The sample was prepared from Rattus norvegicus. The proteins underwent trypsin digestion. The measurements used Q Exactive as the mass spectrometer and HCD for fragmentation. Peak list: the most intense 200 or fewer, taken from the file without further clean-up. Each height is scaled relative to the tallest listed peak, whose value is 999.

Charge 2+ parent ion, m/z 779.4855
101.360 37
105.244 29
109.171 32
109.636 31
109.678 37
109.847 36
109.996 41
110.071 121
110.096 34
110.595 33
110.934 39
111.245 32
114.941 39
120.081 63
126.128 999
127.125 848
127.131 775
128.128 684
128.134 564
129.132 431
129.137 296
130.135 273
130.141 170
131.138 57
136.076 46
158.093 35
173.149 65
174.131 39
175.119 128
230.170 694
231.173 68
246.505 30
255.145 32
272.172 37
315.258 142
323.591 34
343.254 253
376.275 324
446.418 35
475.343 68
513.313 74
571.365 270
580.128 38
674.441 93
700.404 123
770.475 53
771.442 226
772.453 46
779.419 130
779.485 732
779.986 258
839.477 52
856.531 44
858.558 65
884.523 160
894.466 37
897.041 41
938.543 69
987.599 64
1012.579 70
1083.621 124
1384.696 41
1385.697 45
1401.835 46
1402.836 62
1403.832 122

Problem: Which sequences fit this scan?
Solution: {"(tmt)-LLDEAIQAVK(tmt)": 0.99}

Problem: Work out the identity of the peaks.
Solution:
376.28 → y1
475.34 → y2
674.44 → y4
858.56 → y6
987.60 → y7
343.25 → b1
571.37 → b3
700.40 → b4
771.44 → b5
884.52 → b6
1012.58 → b7
1083.62 → b8
315.26 → a1
856.53 → a6
770.48 → precursor-18^2+
779.49 → precursor^2+
230.17 → intact tag
126.13 → reporter
127.13 → reporter
127.13 → reporter
128.13 → reporter
128.13 → reporter
129.13 → reporter
129.14 → reporter
130.14 → reporter
130.14 → reporter
131.14 → reporter
231.17 → intact tag isotope
772.45 → b5 isotope
779.99 → precursor^2+ isotope

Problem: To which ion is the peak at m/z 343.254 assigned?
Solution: The ion at m/z 343.254 is b1, corresponding to the first residue (L), charge 1+.

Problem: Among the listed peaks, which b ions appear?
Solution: b1, b3, b4, b5, b6, b7 and b8.

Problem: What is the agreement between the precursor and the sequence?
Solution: Calc. m/z 779.4844, error +1.4 ppm.